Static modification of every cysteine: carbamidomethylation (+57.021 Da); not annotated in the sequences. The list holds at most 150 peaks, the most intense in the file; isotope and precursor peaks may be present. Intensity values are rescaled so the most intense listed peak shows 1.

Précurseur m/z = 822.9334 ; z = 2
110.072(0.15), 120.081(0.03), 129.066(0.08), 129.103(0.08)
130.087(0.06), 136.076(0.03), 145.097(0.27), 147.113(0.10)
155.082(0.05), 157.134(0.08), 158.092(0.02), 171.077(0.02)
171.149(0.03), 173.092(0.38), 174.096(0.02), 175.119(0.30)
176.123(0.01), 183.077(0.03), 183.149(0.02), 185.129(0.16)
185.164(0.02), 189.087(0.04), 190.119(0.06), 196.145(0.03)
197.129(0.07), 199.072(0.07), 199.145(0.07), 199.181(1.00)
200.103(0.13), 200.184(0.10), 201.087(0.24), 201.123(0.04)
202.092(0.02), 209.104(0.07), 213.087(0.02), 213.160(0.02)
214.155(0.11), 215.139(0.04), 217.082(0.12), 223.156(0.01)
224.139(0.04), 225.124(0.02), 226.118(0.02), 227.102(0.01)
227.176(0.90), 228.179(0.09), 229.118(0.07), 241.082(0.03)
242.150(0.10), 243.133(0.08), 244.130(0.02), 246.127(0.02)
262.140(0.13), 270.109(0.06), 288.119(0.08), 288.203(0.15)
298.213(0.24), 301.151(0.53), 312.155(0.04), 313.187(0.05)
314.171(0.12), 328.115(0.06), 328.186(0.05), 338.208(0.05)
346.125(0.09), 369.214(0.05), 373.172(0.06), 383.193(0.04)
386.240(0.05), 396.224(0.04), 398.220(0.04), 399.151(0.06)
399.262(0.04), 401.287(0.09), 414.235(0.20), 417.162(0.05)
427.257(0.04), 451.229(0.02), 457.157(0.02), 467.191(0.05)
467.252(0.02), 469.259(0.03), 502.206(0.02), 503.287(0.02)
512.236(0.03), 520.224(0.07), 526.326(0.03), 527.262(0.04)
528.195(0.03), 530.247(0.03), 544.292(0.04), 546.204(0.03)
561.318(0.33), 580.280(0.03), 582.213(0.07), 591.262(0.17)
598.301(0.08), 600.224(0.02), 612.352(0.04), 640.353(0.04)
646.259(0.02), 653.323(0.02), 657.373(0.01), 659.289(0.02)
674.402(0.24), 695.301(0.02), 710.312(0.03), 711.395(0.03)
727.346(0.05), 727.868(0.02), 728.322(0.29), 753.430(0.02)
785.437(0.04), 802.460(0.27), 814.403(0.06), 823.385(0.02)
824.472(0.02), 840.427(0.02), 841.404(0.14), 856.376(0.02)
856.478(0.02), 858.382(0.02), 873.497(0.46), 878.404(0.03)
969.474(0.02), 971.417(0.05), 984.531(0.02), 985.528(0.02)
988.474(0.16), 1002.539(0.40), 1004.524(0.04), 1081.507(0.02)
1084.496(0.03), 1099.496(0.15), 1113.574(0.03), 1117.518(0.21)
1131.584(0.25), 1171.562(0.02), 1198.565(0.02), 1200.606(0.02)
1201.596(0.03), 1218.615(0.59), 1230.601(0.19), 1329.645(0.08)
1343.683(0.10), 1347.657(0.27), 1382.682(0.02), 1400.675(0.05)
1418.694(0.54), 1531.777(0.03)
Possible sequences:
- ILAESEEAQICILR: firm
Chemical formula: C70H121N19O24S | Neutral mass: 1643.852 Da | Residues whose order the peaks leave open: none
Assigned peaks:
- LA-CO internal, 157.134
- y1-NH3, 158.092
- AE-CO internal, 173.092
- AE-CO internal iso1, 174.096
- y1, 175.119
- y1 iso1, 176.123
- AE-H2O internal, 183.077
- LA internal, 185.129
- ES-CO internal, 189.087
- ES-H2O internal, 199.072
- a2, 199.181
- AQ internal, 200.103
- a2 iso1, 200.184
- AE internal, 201.087
- AE internal iso1, 202.092
- QI-CO internal, 214.155
- ES internal, 217.082
- b2, 227.176
- b2 iso1, 228.179
- QI internal, 242.150
- AES-H2O internal, 270.109
- AES internal, 288.119
- y2, 288.203
- b3, 298.213
- AQI internal, 313.187
- LAE internal, 314.171
- ESE-H2O internal, 328.115
- ESE internal, 346.125
- a4, 399.262
- y3, 401.287
- AESE internal, 417.162
- b4, 427.257
- y4-NH3, 544.292
- y4, 561.318
- y5-NH3, 657.373
- y5, 674.402
- y6-NH3, 785.437
- y6, 802.460
- y7-NH3, 856.478
- y7, 873.497
- y8-H2O, 984.531
- y8-H2O iso1, 985.528
- y8, 1002.539
- y9-H2O, 1113.574
- y9, 1131.584
- y10-H2O, 1200.606
- y10-NH3, 1201.596
- y10, 1218.615
- y11-H2O, 1329.645
- y11, 1347.657
- y12-H2O, 1400.675
- y12, 1418.694
- y13, 1531.777

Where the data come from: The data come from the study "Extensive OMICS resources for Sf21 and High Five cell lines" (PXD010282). The study's record names Spodoptera frugiperda and Trichoplusia ni. Digested with trypsin. Peaks come from MaxQuant's processed lists, in which most multiply charged fragments are given as 1+.